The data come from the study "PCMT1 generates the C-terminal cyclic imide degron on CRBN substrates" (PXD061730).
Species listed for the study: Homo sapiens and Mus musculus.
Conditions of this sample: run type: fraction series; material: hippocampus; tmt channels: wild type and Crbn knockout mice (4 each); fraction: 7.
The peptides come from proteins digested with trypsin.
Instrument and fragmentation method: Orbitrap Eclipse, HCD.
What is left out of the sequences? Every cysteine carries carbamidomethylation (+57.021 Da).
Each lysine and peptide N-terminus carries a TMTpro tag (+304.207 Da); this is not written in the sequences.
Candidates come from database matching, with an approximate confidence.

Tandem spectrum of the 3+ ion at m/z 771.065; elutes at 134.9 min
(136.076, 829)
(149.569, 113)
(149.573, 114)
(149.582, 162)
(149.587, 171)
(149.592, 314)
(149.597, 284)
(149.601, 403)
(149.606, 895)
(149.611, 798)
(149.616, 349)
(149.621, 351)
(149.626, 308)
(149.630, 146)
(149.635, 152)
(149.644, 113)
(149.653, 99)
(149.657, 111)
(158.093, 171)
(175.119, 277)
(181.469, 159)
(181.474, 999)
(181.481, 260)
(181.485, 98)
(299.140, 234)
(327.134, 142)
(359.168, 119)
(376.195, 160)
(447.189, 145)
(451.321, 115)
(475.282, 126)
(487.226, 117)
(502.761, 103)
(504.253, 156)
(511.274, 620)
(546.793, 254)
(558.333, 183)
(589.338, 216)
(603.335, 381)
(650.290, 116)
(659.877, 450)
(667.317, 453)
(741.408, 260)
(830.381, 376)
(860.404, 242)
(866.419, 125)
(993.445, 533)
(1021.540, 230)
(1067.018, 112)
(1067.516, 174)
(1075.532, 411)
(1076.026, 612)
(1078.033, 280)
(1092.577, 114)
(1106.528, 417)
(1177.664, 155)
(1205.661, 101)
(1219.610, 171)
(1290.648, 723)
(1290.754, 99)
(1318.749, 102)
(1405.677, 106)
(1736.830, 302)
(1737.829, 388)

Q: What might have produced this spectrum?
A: NRPSFDAILYYYQSGGR (high, 99%)

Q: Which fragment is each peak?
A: imm Y 136.076 | y11 1290.648 | b6 2+ 511.274 | y8 993.445 | y6 667.317 | b9 2+ 659.877 | y9 1106.528 | y15 isotope 1737.829 | b8 2+ 603.335 | y7 830.381 | y15 1736.830 | y1 175.119 | b10 2+ 741.408 | b7 2+ 546.793 | y15-NH3 2+ 860.404 | int. YY-CO 299.140 | b6 1021.540 | b2-NH3 558.333 | y1-NH3 158.093 | y10 1219.610 | y4 376.195 | y5 504.253 | a8 1177.664 | int. PSFD 447.189 | int. YY 327.134 | y4-NH3 359.168 | y5-NH3 487.226 | y6-NH3 650.290 | b7 1092.577 | y12 1405.677 | b6-NH3 2+ 502.761 | b9 1318.749 | b8 1205.661 | a9 1290.754

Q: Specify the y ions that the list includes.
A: y1, y4, y5, y6, y7, y8, y9, y10, y11, y12 and y15.

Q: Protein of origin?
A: Potassium voltage-gated channel subfamily A member 1 (KCNA1, Q09470, Homo sapiens), residues 85 to 101 (other genes whose proteins hold it: 9).

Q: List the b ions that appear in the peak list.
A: b6, b7, b8, b9 and b10.